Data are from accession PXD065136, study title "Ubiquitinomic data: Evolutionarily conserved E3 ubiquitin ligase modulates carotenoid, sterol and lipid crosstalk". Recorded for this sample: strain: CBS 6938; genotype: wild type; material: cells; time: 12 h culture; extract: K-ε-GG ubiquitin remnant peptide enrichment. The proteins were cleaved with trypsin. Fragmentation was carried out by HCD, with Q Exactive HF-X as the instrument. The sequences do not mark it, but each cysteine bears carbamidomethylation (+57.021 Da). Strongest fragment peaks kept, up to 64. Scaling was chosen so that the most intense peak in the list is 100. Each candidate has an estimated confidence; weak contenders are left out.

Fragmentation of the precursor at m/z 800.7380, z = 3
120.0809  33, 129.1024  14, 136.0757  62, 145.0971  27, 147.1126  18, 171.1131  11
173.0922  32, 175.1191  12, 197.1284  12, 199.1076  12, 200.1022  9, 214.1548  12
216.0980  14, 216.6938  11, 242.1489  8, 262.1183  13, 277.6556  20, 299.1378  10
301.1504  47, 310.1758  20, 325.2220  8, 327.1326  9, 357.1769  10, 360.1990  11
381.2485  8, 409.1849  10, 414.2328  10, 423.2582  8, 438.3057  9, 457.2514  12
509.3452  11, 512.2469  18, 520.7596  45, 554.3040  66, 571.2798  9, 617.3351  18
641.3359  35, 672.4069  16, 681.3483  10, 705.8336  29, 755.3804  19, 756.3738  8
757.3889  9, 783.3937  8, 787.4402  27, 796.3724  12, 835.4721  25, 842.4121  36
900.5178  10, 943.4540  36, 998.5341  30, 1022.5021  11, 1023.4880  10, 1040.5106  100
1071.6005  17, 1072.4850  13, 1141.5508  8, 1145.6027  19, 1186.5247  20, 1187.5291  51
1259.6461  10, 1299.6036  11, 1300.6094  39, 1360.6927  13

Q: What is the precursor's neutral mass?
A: It is 2399.192 Da, since (m/z − 1.00728) × 3 gives that value.

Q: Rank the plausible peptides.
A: KPVLAYYYFNTPTSNSPPNAR
Reliability: 0.99

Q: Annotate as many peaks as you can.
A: y10 = 1040.5106, y5 = 554.3040, imm. Y = 136.0757, y10^2 = 520.7596, y8 = 842.4121, y9 = 943.4540, y6 = 641.3359, imm. F = 120.0809, b8 = 998.5341, b7 = 835.4721, y5^2 = 277.6556, y7 = 755.3804, b9 = 1145.6027, y10-17^2 = 512.2469, b6 = 672.4069, int NT = 216.0980, b11 = 1360.6927, int FN = 262.1183, y4 = 457.2514, y1 = 175.1191, int PV = 197.1284, int TP = 199.1076, int TP-28 = 171.1131, y3 = 360.1990, y10-18 = 1022.5021, b5 = 509.3452, b10 = 1259.6461, int YY-28 = 299.1378, y10-17 = 1023.4880, y11^2 = 571.2798, b4 = 438.3057, int YY = 327.1326, y11 = 1141.5508, b3 = 325.2220, int PVLA = 381.2485
Looks chimeric with: TAQLDQFDEELYK (2+, m/z 800.38): y1 = 147.1126, b2 = 173.0922, b3 = 301.1504, y2 = 310.1758, b4 = 414.2328, y3 = 423.2582, y5 = 681.3483, y6 = 796.3724, y9 = 1186.5247, y10 = 1299.6036